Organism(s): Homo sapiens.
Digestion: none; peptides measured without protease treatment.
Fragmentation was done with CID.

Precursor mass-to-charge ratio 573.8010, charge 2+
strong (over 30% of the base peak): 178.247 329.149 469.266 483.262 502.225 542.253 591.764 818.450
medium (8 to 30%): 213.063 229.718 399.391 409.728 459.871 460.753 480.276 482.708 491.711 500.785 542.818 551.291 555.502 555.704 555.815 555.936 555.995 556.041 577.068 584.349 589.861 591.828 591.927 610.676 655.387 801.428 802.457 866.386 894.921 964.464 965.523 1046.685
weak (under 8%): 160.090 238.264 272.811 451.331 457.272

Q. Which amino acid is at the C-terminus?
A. Y, tyrosine.

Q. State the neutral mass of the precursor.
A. The neutral mass is 1145.587 Da, from (m/z − 1.00728) × 2.

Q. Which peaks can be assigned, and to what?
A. 329.149 y2 +FY; 584.349 b5; 655.387 b6 +A; 818.450 b7 +Y; 409.728 b7++; 965.523 b8 +F; 483.262 b8++; 801.428 b7-NH3

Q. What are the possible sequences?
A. KIRDAAYFY 99%

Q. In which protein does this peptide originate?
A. TPR and ankyrin repeat-containing protein 1 (TRANK1, O15050), residues 1795 to 1803.

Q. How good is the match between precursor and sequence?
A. Referenced to the computed m/z of 573.8007, the error is +0.4 ppm.